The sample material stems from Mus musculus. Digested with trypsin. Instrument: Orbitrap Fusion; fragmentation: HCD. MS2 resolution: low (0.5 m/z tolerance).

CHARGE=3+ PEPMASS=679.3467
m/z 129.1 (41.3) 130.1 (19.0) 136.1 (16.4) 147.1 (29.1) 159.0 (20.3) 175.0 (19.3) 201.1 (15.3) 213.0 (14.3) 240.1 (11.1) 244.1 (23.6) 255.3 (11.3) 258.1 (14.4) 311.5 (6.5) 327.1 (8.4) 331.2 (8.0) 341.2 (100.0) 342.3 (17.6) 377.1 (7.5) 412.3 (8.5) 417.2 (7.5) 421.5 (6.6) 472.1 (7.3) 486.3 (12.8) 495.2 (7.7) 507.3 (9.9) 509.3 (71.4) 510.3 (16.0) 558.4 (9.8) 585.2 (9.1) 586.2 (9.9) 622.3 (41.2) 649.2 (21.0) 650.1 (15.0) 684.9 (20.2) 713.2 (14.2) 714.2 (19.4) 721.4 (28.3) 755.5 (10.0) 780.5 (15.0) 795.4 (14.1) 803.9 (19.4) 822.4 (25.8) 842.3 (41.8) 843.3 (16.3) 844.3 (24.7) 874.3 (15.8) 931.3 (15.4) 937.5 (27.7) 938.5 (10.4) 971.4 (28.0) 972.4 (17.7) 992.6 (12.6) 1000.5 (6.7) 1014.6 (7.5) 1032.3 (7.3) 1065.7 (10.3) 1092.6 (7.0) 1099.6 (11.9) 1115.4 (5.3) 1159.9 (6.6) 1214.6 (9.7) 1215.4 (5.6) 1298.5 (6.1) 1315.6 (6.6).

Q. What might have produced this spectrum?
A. GAELRDAEEQDTVLPAPPK (firm, 99%)

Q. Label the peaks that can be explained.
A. y3 = 341.2; y5 = 509.3; b8 = 842.3; b2 or y1-H2O = 129.1; y6 = 622.3; y1 = 147.1; y7 = 721.4; b9 = 971.4; y9 = 937.5; y8 = 822.4; y2 = 244.1; b15-H2O 2+ = 803.9; b9 isotope = 972.4; b8 isotope = 843.3; b3 = 258.1; b7 = 713.2; b9 2+ = 486.3; b10 = 1099.6; y5 2+ or b5-H2O 2+ = 255.3; b3-H2O = 240.1; y9 isotope = 938.5; y10 = 1065.7; y14 2+ or b14-H2O 2+ = 755.5; b11 = 1214.6; y4 = 412.3; b12 = 1315.6; b12-NH3 = 1298.5; b11 isotope = 1215.4

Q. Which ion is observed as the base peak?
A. The signal at m/z 341.2 corresponds to y3, namely the last 3 residues (PPK), charge 1+.

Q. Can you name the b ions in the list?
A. b3, b7, b8, b9, b10, b11 and b12.

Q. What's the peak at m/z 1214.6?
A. That peak, m/z 1214.6, is b11: the first 11 residues (GAELRDAEEQD), charge 1+.

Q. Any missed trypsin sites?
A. 1, located after R5.